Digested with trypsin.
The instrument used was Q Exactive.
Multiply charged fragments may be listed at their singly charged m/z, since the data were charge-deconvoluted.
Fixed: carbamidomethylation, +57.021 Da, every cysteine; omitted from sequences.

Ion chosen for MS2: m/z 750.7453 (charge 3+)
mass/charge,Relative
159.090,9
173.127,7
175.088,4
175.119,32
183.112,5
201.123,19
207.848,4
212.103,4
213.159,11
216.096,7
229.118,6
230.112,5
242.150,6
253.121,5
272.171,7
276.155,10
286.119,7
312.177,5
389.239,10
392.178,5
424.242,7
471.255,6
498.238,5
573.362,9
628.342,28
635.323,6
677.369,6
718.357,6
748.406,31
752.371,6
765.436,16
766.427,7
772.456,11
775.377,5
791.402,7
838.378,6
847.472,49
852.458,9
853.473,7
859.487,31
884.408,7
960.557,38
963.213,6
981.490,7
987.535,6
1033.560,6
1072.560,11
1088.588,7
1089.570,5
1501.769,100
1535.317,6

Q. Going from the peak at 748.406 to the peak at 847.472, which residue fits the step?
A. A difference of 99.066 is observed; it matches valine (V), residue mass 99.068.

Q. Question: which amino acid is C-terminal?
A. It is lysine (K).

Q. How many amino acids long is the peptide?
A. 21 residues.

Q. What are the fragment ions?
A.
276.155,y2 +EK
389.239,y3 +L
573.362,y5 +AL
772.456,y7 +AQ
859.487,y8 +S
987.535,y9 +Q
1088.588,y10 +T
213.159,b2 +IV
677.369,b6
748.406,b7 +A
847.472,b8 +V
424.242,b8++
960.557,b9 +I

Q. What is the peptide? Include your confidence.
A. IVAQHQAVIMATQSAQALLEK (firm, 99%)

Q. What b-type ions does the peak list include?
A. b2, b6, b7, b8 and b9.

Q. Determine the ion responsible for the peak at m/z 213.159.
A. m/z 213.159 corresponds to b2, i.e. the first 2 residues (IV), charge 1+.